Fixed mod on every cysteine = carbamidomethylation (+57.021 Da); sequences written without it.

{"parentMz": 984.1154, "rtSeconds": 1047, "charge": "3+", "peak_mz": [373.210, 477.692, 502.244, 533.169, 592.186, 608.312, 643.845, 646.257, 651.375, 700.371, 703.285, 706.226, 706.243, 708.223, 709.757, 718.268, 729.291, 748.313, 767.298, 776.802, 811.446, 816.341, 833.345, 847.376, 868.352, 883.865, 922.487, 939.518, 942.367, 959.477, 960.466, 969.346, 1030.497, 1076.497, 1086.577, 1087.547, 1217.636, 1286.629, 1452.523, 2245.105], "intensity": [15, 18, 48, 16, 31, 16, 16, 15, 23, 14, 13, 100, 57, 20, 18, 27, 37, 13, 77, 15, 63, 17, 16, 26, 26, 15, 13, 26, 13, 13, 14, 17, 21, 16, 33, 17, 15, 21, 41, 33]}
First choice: CCAEANPPACYGTVLAEFQPLVEEPK
Assignment confidence: fairly high
Mods: only the fixed ones | Elemental formula: C128H196N32O42S3 | Error: -3.5 ppm | Backbone bonds with an ion: 11 of 25 | Source protein: Albumin (Alb, P07724) | Taxon: Mus musculus | Observed mass: 2949.324 Da
Identified fragments: 706.23 b6, 811.45 y7, 502.24 y4, 1452.52 b13, 2245.11 y20, 1086.58 y9, 592.19 b5, 939.52 y8, 608.31 y10(2+), 643.85 y11(2+), 646.26 internal PPACYG, 373.21 y3, 700.37 y12(2+), 922.49 y8-NH3

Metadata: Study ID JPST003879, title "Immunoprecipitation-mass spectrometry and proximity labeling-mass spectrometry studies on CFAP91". Sample from Mus musculus. Sample details: method: nanoLC-MS/MS, timsTOF Pro. Enzyme used for proteolysis: trypsin.